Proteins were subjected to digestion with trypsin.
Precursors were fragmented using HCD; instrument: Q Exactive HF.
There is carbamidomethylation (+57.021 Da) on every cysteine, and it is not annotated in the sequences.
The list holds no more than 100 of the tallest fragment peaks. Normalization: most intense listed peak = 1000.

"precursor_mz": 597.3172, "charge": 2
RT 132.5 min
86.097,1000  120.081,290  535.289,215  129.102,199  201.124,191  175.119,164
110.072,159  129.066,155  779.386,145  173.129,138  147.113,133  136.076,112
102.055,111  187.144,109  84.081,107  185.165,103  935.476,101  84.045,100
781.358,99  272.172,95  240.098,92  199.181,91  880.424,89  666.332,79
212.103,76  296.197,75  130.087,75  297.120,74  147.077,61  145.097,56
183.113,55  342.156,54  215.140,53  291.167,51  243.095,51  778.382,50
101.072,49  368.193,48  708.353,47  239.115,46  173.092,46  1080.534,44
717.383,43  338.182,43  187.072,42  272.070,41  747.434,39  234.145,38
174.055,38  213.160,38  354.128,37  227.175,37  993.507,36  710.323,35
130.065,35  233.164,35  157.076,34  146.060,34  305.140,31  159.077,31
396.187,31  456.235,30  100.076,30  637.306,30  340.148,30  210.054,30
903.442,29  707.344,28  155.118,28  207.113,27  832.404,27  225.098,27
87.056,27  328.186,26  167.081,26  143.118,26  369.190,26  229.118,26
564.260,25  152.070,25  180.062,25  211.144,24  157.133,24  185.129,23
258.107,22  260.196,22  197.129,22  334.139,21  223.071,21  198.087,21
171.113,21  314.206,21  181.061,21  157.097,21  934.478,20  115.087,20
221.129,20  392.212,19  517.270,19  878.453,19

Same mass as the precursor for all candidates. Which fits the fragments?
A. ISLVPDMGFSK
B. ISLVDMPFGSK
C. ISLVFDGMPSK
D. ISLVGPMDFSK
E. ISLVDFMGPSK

Choose B, ISLVDMPFGSK. Ion types: b and y; matched: 8 for A, 11 for B, 8 for C, 8 for D and 9 for E.

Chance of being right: 0.99
What each peak is:
* 147.113 = y1 +K
* 234.145 = y2 +S
* 291.167 = y3 +G
* 535.289 = y5 +PF
* 666.332 = y6 +M
* 781.358 = y7 +D
* 880.424 = y8 +V
* 993.507 = y9 +L
* 1080.534 = y10 +S
* 201.124 = b2 +IS
* 314.206 = b3 +L
* 129.102 = y1-H2O
* 130.087 = y1-NH3
* 517.270 = y5-H2O
* 183.113 = b2-H2O
* 296.197 = b3-H2O
* 173.129 = a2
* 328.186 = int. LVD
* 84.081 = Imm-K-NH3
* 86.097 = Imm-L/I
* 120.081 = Imm-F